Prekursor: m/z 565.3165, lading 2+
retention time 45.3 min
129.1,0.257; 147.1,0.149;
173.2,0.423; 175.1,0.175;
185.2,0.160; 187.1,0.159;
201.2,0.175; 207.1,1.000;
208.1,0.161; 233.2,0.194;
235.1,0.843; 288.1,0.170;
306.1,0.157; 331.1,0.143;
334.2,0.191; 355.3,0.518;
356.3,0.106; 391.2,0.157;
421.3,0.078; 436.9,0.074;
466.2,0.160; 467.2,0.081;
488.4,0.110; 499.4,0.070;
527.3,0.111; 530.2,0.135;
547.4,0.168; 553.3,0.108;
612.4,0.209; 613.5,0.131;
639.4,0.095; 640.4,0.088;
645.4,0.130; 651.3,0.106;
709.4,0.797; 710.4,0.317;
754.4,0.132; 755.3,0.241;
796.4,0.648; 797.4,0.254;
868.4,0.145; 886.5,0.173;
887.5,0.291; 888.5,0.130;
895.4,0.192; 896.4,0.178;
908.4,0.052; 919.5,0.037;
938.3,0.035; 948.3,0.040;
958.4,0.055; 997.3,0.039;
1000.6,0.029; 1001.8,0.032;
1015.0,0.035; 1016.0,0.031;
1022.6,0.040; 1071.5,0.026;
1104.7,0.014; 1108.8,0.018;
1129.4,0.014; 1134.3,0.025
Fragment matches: y1+ = 147.1 | y3+ = 331.1 | y6+ = 612.4 | y7+ = 709.4 | y7++ = 355.3 | y8+ = 796.4 | y9+ = 895.4 | b2+ = 235.1 | b3+ = 334.2 | b4+ = 421.3 | b9+ = 886.5 | y1-H2O+ = 129.1 | b9-H2O+ = 868.4 | a2+ = 207.1 | a3+ = 306.1 | y7+ iso1 = 710.4 | y8+ iso1 = 797.4
Ranked matches: {"SFVSPPALSPK": "very strong"}
Modifications: none; Chemical formula: C53H84N12O15; Monoisotopic mass: 1128.6179 Da; Precursor error: +0.5 ppm; Share of listed intensity explained: 55%; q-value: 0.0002; Stretches of unproven order: S1-F2, P6-L8

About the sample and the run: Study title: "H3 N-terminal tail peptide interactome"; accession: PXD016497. Species sampled: Xenopus laevis. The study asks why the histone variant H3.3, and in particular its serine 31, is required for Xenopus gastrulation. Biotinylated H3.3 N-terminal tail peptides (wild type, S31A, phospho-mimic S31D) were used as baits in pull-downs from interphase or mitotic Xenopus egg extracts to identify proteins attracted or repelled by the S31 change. Protein digestion was performed with trypsin. Measured on Orbitrap Fusion (HCD). The fragment scans are low resolution (about ±0.5 m/z).